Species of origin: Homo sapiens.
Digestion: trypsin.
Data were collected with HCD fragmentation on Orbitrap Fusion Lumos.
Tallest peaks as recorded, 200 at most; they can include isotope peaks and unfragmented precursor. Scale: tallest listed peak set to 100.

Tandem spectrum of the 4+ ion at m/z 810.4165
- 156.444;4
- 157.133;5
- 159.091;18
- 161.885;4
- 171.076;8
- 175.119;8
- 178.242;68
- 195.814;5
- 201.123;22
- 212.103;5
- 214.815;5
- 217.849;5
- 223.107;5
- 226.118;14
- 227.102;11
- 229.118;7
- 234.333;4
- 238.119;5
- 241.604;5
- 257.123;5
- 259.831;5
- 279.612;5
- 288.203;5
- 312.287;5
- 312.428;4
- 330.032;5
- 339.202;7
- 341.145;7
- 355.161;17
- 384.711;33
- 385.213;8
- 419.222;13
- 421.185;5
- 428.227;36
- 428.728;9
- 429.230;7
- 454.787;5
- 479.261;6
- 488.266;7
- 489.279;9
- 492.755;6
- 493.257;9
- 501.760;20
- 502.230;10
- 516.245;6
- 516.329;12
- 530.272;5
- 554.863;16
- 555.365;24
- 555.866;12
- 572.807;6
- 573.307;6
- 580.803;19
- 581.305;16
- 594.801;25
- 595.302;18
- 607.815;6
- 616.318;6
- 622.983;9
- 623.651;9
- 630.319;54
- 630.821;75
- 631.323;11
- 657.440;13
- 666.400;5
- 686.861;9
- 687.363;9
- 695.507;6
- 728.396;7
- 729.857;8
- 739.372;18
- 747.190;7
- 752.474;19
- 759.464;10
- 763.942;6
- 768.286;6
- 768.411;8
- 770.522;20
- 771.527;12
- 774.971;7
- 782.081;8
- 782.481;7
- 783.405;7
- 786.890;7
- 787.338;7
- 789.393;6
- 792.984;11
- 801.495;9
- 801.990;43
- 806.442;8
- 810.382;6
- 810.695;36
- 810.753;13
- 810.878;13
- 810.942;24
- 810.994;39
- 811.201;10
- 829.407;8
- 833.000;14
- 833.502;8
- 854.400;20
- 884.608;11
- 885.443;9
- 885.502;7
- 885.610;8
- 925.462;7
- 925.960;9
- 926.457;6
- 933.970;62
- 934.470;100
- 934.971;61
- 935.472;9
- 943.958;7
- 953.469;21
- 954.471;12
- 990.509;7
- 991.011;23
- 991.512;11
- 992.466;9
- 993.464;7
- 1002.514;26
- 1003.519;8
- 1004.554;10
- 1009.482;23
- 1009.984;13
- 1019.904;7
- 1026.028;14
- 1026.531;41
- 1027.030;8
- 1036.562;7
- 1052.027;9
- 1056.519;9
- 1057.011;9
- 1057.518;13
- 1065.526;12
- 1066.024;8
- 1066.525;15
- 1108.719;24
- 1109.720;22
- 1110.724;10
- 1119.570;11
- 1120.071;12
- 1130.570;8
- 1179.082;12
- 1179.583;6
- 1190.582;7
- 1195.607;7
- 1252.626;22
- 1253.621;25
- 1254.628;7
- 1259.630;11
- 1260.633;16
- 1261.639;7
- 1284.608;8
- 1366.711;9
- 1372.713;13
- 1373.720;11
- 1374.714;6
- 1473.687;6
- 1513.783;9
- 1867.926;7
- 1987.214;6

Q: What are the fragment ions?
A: {"159.09": "imm W", "175.12": "y1+", "288.20": "y2+", "355.16": "int PEQ", "384.71": "b6++", "385.21": "b6++ 13C", "419.22": "b7-H2O++", "421.19": "int SFW", "428.23": "b7++", "428.73": "b7++ 13C", "429.23": "b7++ 13C2", "489.28": "y5+", "492.76": "b8-H2O++", "501.76": "b8++", "502.23": "int PEQF", "516.33": "b4+", "594.80": "b9++", "595.30": "b9++ 13C", "622.98": "y17+++", "630.32": "b10++", "630.82": "b10++ 13C", "631.32": "b10++ 13C2", "686.86": "b11++", "687.36": "b11++ 13C", "739.37": "y7+", "768.41": "b6+", "854.40": "y8+", "885.44": "y16++", "925.46": "y17-NH3++", "925.96": "y17-NH3++ 13C", "926.46": "y17-NH3++ 13C2", "933.97": "y17++", "934.47": "y17++ 13C", "934.97": "y17++ 13C2", "935.47": "y17++ 13C3", "953.47": "y9+", "954.47": "y9+ 13C", "990.51": "y18++", "1002.51": "b8+", "1003.52": "b8+ 13C", "1026.03": "y19++", "1195.61": "y11+", "1252.63": "y12+", "1253.62": "y12+ 13C", "1254.63": "y12+ 13C2", "1259.63": "b10+", "1260.63": "b10+ 13C", "1261.64": "b10+ 13C2", "1372.71": "b11+", "1373.72": "b11+ 13C", "1374.71": "b11+ 13C2"}

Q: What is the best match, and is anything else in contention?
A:
1) RFLVHDSFWALPEQFLGNKVDSYGGSLR | high

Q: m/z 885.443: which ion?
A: At m/z 885.443: y16++, corresponding to the last 16 residues (EQFLGNKVDSYGGSLR), charge 2+.

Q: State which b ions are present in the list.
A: b4, b6, b7, b8, b9, b10 and b11.

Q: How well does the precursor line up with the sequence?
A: The deviation from the calculated m/z of 810.4163 is +0.3 ppm.